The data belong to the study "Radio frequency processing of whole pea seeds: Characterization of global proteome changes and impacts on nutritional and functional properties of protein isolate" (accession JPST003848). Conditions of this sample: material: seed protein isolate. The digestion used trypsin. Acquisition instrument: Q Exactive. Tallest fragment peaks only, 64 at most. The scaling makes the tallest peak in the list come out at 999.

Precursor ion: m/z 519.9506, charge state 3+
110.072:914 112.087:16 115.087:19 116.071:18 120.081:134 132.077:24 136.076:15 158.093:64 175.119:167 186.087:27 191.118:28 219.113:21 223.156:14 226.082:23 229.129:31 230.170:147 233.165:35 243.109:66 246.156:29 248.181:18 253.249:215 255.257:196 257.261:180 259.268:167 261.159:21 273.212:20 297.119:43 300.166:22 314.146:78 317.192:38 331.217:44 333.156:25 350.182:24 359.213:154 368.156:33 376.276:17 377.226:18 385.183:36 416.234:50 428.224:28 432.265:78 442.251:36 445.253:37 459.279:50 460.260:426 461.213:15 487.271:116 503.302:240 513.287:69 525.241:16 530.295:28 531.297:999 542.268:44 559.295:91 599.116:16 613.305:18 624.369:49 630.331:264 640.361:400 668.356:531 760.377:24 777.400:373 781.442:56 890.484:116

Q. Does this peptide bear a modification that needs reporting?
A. Yes. The peptide carries the following: a TMT 6/10/11-plex tag on the N-terminus.

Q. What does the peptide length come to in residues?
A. Peptide length = 12 residues.

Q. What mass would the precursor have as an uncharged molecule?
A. 1556.830 Da, calculated as (m/z − 1.00728) × 3.

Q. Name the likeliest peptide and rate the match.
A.
  [TMT6plex]-ETAHLFANQAAR | 99%

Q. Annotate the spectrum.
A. 110.07 is imm(H), 112.09 is imm(R-NH3), 120.08 is imm(F), 158.09 is y1-NH3, 175.12 is y1, 186.09 is int AN, 191.12 is int FA-CO, 219.11 is int FA, 229.13 is y2-NH3, 230.17 is intact tag, 233.17 is int LF-CO, 243.11 is int NQ, 246.16 is y2, 261.16 is int LF, 300.17 is y3-NH3, 314.15 is int ANQ, 317.19 is y3, 331.22 is a1, 333.16 is int FAN, 359.21 is b1, 385.18 is int ANQA, 428.22 is y4-NH3, 432.27 is a2, 442.25 is b2-H2O, 445.25 is y4, 460.26 is b2, 461.21 is int FANQ, 503.30 is a3, 513.29 is b3-H2O, 531.30 is b3, 542.27 is y5-NH3, 559.30 is y5, 613.31 is y6-NH3, 630.33 is y6, 640.36 is a4, 668.36 is b4, 760.38 is y7-NH3, 777.40 is y7, 781.44 is b5, 890.48 is y8

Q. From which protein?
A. Short-chain alcohol dehydrogenase A (sadA, Q76KV8, Pisum sativum), residues 39 to 50; it is shared, with other genes numbering 3.

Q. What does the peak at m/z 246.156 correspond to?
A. You are looking at y2 at m/z 246.156, which corresponds to the last 2 residues (AR), charge 1+.

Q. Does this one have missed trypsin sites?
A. No.